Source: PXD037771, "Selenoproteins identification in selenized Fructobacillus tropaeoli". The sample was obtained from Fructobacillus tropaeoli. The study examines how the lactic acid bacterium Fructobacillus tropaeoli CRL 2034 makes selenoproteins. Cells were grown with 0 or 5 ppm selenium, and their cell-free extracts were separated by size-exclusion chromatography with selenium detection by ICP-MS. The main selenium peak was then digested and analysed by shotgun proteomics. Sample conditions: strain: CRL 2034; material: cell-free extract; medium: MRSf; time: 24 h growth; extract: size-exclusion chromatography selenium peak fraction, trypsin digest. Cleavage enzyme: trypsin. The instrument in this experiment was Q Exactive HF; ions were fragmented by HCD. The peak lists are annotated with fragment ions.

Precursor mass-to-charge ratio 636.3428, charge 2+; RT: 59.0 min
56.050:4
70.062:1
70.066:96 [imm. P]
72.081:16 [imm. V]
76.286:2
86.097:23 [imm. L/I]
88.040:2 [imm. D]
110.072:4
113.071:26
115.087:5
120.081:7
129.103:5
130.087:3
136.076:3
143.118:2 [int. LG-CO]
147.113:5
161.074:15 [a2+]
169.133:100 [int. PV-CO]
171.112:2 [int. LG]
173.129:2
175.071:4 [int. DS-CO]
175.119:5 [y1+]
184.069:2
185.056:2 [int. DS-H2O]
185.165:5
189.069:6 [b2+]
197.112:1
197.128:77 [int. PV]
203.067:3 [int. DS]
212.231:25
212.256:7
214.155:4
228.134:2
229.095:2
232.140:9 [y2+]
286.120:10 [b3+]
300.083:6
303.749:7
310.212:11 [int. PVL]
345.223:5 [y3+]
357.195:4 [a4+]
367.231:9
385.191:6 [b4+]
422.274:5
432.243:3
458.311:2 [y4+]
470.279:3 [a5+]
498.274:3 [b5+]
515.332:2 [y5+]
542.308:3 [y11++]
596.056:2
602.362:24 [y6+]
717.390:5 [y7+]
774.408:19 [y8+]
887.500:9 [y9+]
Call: GMPVLGDSGLIGR [secure]
Molecular formula: C54H94N16O17S
Precursor error: +0.5 ppm
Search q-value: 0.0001
Protein's organism: Fructobacillus tropaeoli
Neutral mass: 1270.671 Da
Residues whose order the peaks leave open: G1-M2